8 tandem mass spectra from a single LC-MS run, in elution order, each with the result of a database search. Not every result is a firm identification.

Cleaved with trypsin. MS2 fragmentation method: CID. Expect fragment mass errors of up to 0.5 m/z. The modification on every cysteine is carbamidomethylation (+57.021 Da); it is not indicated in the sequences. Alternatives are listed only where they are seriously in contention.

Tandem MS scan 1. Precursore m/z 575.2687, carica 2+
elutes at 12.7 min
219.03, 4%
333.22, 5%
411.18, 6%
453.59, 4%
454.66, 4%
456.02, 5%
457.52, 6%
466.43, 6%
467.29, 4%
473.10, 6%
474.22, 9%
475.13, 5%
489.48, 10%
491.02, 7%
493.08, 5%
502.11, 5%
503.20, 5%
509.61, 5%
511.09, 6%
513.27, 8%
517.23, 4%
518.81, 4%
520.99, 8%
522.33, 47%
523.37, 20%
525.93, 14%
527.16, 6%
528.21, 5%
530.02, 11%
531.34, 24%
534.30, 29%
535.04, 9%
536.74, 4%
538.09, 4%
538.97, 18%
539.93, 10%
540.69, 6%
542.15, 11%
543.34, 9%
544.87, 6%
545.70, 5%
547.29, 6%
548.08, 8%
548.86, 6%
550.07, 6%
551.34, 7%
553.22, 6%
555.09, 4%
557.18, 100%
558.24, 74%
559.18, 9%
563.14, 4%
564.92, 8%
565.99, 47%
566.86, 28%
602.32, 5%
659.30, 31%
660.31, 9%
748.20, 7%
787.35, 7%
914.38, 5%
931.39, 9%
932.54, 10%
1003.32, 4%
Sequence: SMGSQGGAGAGAAK
Reliability: 99%
Modified residues: none | Explained intensity: 19% | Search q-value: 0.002 | Precursor neutral mass: 1148.523 Da
Peak annotations: p-H2O 2+ (565.99); y_9 (659.30); b_6-H2O (530.02); y_12 (931.39); y_6 (474.22); y_9 iso1 (660.31); b_6 (548.08); b_5-H2O (473.10); y_8 (602.32); b_13 (1003.32); b_2 (219.03)

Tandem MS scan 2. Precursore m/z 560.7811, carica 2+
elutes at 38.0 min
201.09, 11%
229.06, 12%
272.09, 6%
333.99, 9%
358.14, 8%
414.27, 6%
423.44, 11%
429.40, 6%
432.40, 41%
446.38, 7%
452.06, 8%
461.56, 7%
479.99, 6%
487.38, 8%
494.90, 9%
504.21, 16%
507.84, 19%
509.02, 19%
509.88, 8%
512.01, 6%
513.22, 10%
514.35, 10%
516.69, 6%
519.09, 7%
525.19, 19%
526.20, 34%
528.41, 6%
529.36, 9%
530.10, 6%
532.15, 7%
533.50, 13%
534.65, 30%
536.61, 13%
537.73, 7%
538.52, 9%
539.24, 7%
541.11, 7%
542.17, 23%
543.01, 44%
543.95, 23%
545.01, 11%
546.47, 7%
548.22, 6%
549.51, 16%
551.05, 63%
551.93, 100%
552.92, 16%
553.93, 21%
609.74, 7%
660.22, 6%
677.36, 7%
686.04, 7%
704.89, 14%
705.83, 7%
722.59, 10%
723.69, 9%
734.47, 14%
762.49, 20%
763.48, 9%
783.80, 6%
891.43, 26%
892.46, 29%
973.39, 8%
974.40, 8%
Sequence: no confident match
Precursor neutral mass: 1119.548 Da

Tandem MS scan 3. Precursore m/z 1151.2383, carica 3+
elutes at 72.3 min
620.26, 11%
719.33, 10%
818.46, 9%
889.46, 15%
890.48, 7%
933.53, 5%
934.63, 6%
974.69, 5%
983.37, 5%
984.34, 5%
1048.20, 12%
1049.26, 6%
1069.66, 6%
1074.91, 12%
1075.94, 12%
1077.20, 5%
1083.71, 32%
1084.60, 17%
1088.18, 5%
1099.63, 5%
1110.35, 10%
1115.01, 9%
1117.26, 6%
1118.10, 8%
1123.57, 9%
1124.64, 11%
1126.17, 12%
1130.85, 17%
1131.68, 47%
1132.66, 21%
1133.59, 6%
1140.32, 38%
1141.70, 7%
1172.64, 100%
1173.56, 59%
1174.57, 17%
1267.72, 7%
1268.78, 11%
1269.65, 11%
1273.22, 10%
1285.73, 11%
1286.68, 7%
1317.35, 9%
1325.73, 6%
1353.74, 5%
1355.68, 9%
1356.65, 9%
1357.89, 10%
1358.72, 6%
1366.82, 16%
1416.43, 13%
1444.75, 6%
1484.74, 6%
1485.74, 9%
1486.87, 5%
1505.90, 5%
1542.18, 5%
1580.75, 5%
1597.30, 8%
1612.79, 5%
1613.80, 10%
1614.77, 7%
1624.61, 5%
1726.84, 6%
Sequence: IQQACTVLGDHGGGAGGSLWEALPSVAVVGGQSSGK with an M+1 precursor
Reliability: 90%
Modified residues: only the fixed ones | Explained intensity: 53% | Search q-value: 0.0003 | Precursor neutral mass: 3450.693 Da (M+1 peak)
Peak annotations: y_13 (1172.64); y_13 iso1 (1173.56); b_23 2+ (1140.32); b_22 2+ (1083.71); b_28 2+ (1366.82); y_10 (889.46); b_29 2+ (1416.43); b_21 2+ (1048.20); y_14 (1285.73); y_7 (620.26); b_28-H2O 2+ (1357.89); y_8 (719.33); y_15 (1356.65); b_27 2+ (1317.35); y_16 (1485.74); y_9 (818.46); y_25 2+ (1115.01); y_14-H2O (1267.72); y_14 iso1 (1286.68); y_29 2+ (1325.73); b_30 2+ (1444.75); y_16 iso1 (1486.87); y_24-H2O 2+ (1077.20); y_32 2+ (1505.90); b_33 2+ (1580.75)

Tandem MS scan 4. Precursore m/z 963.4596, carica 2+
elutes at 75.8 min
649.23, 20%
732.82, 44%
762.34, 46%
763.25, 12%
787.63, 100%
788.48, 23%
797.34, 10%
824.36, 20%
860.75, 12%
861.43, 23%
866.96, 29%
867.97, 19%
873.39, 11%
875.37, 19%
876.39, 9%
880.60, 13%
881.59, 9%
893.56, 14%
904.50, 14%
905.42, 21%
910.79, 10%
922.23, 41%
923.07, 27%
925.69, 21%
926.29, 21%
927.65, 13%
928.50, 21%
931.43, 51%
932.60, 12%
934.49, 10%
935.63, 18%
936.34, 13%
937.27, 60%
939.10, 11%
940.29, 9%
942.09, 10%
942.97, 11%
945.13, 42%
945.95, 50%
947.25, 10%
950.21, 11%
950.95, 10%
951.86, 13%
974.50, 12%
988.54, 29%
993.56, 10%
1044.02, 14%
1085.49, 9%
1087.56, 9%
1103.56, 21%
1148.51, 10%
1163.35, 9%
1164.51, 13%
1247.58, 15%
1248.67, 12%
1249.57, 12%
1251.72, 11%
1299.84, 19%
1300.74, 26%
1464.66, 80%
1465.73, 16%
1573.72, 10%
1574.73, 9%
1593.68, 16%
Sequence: FGFPNDCVLILTDEER with an M+1 precursor
Reliability: 99%
Modified residues: only the fixed ones | Explained intensity: 28% | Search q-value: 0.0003 | Precursor neutral mass: 1924.905 Da (M+1 peak)
Peak annotations: y_13 2+ (787.63); b_8 (937.27); y_6 (762.34); y_8 (988.54); y_5 (649.23); y_7 (875.37); a_14 (1593.68); y_10 (1247.58); y_10 iso1 (1248.67); y_6 iso1 (763.25); y_13 (1573.72); y_9 (1087.56); y_13 iso1 (1574.73); y_7 iso1 (876.39)

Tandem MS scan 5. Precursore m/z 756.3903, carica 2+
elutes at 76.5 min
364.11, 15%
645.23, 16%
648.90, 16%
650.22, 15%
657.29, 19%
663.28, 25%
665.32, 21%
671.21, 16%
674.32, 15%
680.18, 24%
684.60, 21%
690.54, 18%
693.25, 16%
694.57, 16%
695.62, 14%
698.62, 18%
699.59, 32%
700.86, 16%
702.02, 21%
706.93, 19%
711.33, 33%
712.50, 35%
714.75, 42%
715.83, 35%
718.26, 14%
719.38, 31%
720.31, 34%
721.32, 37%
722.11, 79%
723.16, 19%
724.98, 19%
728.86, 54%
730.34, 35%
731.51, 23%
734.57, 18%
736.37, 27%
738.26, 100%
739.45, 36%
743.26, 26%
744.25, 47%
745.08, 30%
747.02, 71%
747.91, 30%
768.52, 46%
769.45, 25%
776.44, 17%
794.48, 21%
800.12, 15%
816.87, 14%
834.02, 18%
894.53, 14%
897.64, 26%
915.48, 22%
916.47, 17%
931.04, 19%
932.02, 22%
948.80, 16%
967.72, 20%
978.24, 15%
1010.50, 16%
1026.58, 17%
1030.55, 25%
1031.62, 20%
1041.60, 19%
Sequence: MYSVDFGPLNVLR with an M+1 precursor
Reliability: 99%
Modified residues: none | Explained intensity: 21% | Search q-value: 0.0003 | Precursor neutral mass: 1510.766 Da (M+1 peak)
Peak annotations: p-H2O 2+ (747.02); y_7 (768.52); y_6 (711.33); b_6 (743.26); y_7 iso1 (769.45); y_9 (1030.55); y_8 (915.48); y_9 iso1 (1031.62); y_12 2+ (690.54); y_8 iso1 (916.47); b_9 (1010.50); b_3-H2O (364.11); b_7 (800.12)

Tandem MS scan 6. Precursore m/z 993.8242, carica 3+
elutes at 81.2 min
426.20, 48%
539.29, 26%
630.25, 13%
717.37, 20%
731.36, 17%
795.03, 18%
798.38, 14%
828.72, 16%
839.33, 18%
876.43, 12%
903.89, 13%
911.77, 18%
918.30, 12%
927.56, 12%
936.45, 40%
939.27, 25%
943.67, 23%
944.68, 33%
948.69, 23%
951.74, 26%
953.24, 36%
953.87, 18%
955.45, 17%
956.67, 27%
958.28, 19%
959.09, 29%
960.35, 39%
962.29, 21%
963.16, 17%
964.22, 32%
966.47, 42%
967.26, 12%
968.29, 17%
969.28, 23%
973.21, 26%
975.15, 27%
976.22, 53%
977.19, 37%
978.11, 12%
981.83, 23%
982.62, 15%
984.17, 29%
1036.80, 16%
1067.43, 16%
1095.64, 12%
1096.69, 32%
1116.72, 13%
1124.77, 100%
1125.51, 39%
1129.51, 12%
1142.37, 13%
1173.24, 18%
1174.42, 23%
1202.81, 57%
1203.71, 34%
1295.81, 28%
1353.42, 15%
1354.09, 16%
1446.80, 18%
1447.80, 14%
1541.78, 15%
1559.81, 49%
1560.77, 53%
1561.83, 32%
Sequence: CLDWGVGGGPDLIVDDGGDATLLIHEGVK with an M+1 precursor
Reliability: 90%
Modified residues: only the fixed ones | Explained intensity: 17% | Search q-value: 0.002 | Precursor neutral mass: 2978.451 Da (M+1 peak)
Peak annotations: y_23 2+ (1124.77); y_25 2+ (1202.81); y_26 2+ (1295.81); y_24 2+ (1174.42); b_6 (731.36); y_21 2+ (1067.43); y_27 2+ (1353.42); y_17 2+ (876.43)

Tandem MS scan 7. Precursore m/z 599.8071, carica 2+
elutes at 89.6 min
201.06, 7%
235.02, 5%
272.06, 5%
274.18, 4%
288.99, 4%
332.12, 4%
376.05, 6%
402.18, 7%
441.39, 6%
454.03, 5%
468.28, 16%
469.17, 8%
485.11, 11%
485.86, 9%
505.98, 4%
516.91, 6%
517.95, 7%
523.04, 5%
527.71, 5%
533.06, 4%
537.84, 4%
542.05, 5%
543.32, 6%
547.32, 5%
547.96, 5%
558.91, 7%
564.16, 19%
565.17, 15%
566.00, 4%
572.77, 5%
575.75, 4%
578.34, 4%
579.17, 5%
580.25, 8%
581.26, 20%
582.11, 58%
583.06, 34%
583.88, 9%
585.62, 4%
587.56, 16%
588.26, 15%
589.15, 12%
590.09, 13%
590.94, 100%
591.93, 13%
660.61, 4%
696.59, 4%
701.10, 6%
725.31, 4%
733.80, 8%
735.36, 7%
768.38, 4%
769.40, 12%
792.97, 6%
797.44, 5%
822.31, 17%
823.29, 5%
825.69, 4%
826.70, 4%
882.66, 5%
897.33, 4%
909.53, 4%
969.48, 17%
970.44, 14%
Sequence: DIFSFWLNR with an M+1 precursor
Reliability: 99%
Modified residues: none | Explained intensity: 17% | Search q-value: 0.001 | Precursor neutral mass: 1197.600 Da (M+1 peak)
Peak annotations: y_7 (969.48); y_6 (822.31); y_4 (588.26); p-H2O 2+ (590.09); y_7 2+ (485.11); y_3 (402.18); y_5 (735.36); a_2 (201.06); b_3 (376.05); y_6 iso1 (823.29); y_2-NH3 (272.06); b_7 (909.53)

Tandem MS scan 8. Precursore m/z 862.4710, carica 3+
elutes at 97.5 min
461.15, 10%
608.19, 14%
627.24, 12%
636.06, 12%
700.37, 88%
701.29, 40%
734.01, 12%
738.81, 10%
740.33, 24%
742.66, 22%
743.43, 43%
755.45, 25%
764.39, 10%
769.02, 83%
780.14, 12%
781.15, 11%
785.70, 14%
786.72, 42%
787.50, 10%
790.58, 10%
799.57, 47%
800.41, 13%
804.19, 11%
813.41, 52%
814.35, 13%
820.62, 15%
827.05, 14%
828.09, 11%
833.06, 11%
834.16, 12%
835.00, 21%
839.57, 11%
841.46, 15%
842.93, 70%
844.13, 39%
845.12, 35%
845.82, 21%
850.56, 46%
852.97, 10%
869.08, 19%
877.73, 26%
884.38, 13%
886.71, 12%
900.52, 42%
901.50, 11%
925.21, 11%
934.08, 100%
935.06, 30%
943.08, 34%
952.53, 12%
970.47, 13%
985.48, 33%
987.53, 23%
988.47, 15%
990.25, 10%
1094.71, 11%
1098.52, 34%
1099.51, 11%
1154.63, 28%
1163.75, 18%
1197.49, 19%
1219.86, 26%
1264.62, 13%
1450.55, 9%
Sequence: SLEGIDKDSLLELALSSLPEDVLK with an M+1 precursor
Reliability: 90%
Modified residues: none | Explained intensity: 46% | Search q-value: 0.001 | Precursor neutral mass: 2584.391 Da (M+1 peak)
Peak annotations: b_18-H2O 2+ (934.08); y_6 (700.37); b_16 2+ (842.93); y_7 (813.41); b_15 2+ (799.57); b_7 (743.43); y_8 (900.52); y_6 iso1 (701.29); b_18 2+ (943.08); y_18 2+ (985.48); b_23 2+ (1219.86); y_9 (987.53); y_15 2+ (820.62); y_9 iso1 (988.47); y_9-NH3 (970.47); y_7 iso1 (814.35); b_16-H2O 2+ (834.16); b_17 2+ (886.71); y_8 iso1 (901.50); b_15-H2O 2+ (790.58); y_14 2+ (764.39)